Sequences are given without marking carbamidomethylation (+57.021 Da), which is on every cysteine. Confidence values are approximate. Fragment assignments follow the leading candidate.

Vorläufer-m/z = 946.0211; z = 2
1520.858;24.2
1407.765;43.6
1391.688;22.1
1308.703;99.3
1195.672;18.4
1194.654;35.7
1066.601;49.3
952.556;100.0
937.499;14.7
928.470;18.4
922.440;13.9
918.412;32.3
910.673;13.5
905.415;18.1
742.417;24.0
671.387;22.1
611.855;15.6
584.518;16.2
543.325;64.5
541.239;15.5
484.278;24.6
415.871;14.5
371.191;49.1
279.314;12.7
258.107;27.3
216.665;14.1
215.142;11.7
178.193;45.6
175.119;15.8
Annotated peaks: 175.119 y1 +R, 543.325 y5, 671.387 y6 +Q, 742.417 y7 +A, 952.556 y9 +PI, 1066.601 y10 +N, 1194.654 y11 +Q, 1308.703 y12 +N, 1407.765 y13 +V, 1520.858 y14 +L, 258.107 b2 +QE, 371.191 b3 +L, 484.278 b4 +L, 937.499 p-NH3++
Candidates:
1) QELLVNQNPIAQPLASR	0.99
PTMs: none; Formula: C82H139N25O26; Bonds covered: 11 of 16; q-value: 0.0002; Protein: H/ACA ribonucleoprotein complex subunit 2 (NHP2, Q9NX24); Residues: 25-41; Taxon: Homo sapiens; Neutral mass: 1890.028 Da; Specificity: one end was not made by the enzyme

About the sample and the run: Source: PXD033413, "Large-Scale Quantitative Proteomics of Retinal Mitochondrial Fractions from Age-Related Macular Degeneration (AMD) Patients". The sample was taken from Homo sapiens. Recorded for this sample: material: retinal pigment epithelium, organelle-enriched fraction; clinical group: early AMD (Minnesota Grading System stage 2). Proteins were digested with trypsin. MS used: Orbitrap Fusion Lumos.